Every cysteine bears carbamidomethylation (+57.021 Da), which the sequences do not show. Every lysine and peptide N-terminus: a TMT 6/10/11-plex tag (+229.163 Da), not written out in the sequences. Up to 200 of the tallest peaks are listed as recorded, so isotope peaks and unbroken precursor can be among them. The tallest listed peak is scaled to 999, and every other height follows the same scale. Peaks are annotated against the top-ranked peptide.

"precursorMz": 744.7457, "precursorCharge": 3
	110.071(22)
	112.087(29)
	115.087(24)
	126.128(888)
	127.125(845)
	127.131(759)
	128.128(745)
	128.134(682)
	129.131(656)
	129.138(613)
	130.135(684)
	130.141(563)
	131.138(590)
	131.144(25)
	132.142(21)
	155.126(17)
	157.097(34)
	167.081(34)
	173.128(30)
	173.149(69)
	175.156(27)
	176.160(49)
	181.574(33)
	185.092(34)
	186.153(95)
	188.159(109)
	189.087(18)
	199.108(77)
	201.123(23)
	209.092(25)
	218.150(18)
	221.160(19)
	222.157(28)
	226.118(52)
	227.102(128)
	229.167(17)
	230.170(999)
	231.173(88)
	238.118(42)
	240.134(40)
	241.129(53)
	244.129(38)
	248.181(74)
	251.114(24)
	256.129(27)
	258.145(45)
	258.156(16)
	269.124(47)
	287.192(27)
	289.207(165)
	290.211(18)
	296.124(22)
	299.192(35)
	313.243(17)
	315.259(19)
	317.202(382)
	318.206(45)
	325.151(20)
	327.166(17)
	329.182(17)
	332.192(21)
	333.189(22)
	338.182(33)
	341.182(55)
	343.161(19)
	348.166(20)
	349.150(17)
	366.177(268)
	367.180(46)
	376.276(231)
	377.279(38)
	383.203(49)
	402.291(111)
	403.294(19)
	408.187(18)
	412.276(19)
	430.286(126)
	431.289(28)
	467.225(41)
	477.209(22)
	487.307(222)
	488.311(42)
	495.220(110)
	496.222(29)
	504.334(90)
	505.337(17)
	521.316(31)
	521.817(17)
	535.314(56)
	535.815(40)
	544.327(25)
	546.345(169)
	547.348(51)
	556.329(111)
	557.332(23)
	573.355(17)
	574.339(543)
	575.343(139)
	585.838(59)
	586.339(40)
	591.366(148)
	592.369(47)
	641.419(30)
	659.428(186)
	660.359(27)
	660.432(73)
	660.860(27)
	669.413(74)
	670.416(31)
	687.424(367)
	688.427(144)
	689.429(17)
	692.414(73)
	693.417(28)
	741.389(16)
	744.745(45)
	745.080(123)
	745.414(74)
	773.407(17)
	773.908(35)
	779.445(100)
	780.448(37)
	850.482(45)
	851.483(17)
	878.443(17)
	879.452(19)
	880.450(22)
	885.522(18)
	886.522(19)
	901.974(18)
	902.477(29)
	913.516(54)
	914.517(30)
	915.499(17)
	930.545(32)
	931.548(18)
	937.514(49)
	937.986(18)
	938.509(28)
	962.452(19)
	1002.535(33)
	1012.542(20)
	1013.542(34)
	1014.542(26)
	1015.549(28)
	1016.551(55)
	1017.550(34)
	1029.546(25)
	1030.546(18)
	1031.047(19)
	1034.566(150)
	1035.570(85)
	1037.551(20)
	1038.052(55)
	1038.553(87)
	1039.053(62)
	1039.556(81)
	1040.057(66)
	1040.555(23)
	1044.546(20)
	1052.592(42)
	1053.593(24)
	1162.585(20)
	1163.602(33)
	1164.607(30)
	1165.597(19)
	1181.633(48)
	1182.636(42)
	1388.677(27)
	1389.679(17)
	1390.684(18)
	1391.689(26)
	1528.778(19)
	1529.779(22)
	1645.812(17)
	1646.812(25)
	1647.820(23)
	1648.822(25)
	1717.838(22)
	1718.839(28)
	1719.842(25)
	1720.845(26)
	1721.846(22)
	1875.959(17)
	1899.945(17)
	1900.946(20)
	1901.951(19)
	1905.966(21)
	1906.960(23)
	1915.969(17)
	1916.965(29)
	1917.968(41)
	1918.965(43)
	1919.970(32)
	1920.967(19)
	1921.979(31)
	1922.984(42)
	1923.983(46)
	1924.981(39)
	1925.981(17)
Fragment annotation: 376.276 (y1); 504.334 (y2); 591.366 (y3); 692.414 (y4); 779.445 (y5); 850.482 (y6); 937.514 (y7); 1034.566 (y8); 1163.602 (y9); 660.359 (y10^2+); 773.407 (y12^2+); 901.974 (y15^2+); 317.202 (b1); 430.286 (b2); 487.307 (b3); 574.339 (b4); 687.424 (b5); 913.516 (b7); 535.314 (b8^2+); 573.355 (y3-H2O); 1016.551 (y8-H2O); 1528.778 (y12-NH3); 412.276 (b2-H2O); 556.329 (b4-H2O); 669.413 (b5-H2O); 1052.592 (b8-NH3); 1181.633 (b9-NH3); 289.207 (a1); 402.291 (a2); 546.345 (a4); 659.428 (a5); 885.522 (a7); 744.745 (precursor^3+); 157.097 (int(PS-CO)); 167.081 (int(PS-H2O)); 173.128 (int(SL-CO)); 185.092 (int(PS)); 189.087 (int(ST)); 199.108 (int(PE-CO)); 201.123 (int(SL)); 209.092 (int(PE-H2O)); 227.102 (int(PE)); 238.118 (int(PSA-H2O)); 240.134 (int(IGS-H2O)); 256.129 (int(PSA)); 258.145 (int(IGS)); 343.161 (int(PSAS)); 383.203 (int(PER)); 112.087 (imm. R-NH3); 230.170 (tag ion); 126.128 (reporter); 127.125 (reporter); 127.131 (reporter); 128.128 (reporter); 128.134 (reporter); 129.131 (reporter); 129.138 (reporter); 130.135 (reporter); 130.141 (reporter); 131.138 (reporter); 131.144 (reporter); 132.142 (reporter iso1); 231.173 (tag ion iso1); 290.211 (a1 iso1); 318.206 (b1 iso1); 377.279 (y1 iso1); 403.294 (a2 iso1); 431.289 (b2 iso1); 488.311 (b3 iso1); 505.337 (y2 iso1); 535.815 (b8^2+ iso1); 547.348 (a4 iso1); 557.332 (b4-H2O iso1); 575.343 (b4 iso1); 592.369 (y3 iso1); 660.432 (a5 iso1); 660.860 (y10^2+ iso1); 670.416 (b5-H2O iso1); 688.427 (b5 iso1); 689.429 (b5 iso2); 693.417 (y4 iso1); 780.448 (y5 iso1); 851.483 (y6 iso1); 886.522 (a7 iso1); 902.477 (y15^2+ iso1); 914.517 (b7 iso1); 938.509 (y7 iso1); 1017.550 (y8-H2O iso1); 1035.570 (y8 iso1); 1053.593 (b8-NH3 iso1); 1164.607 (y9 iso1); 1182.636 (b9-NH3 iso1); 1529.779 (y12-NH3 iso1)
Proposed sequence: SIGSLPEREPSASTSQK 0.99
PTMs: only the fixed ones
Elemental formula: C89[13C]8H164N24[15N]2O33
Calculated mass: 2231.2163 Da
Mass error: -0.5 ppm
Explained intensity: 79%
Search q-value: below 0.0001
Source protein: G protein-regulated inducer of neurite outgrowth 1 (Gprin1, Q3UNH4)
Protein positions: 665-681
Species: Mus musculus

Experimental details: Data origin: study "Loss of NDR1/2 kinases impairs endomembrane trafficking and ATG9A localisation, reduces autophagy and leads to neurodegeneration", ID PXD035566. Origin (species): Mus musculus. Sample conditions: strain: C57BL/6J background; material: hippocampus; time: postnatal day 20; extract: total proteome (phospho-enrichment flow-through), high-pH reversed-phase fraction; tmt mix: 5 control and 5 Ndr1/2 double knockout hippocampi; fraction: high-pH fraction 4. The peptides result from digestion with trypsin. Spectra from Orbitrap Eclipse, fragmentation method HCD.